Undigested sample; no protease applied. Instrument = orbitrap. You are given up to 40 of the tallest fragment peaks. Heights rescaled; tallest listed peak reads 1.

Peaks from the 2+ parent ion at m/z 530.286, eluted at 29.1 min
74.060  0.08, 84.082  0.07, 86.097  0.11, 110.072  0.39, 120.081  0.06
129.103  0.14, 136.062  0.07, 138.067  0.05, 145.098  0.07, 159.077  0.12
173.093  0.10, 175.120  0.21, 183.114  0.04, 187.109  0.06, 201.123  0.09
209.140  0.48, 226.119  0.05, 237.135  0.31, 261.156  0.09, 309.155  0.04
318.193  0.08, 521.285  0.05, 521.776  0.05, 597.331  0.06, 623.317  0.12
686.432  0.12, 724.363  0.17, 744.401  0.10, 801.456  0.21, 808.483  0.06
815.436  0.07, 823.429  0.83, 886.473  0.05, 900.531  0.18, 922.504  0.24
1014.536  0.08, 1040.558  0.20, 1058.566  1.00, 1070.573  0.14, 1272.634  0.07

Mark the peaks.
y1 175.120; y5 623.317; y6 724.363; y7 823.429; y8 922.504; b2 237.135; b3-H2O 318.193; a2 209.140; precursor-H2O 2+ 521.285; precursor-NH3 2+ 521.776; internal-VT-H2O 183.114; internal-VT 201.123; Imm-T 74.060; Imm-H 110.072

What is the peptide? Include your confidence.
HVVTPTYSR
Estimated confidence: near certain, 99%

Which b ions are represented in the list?
b2.

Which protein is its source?
Galactosylgalactosylxylosylprotein 3-beta-glucuronosyltransferase 1 (B3GAT1, Q9P2W7), residues 87 to 95.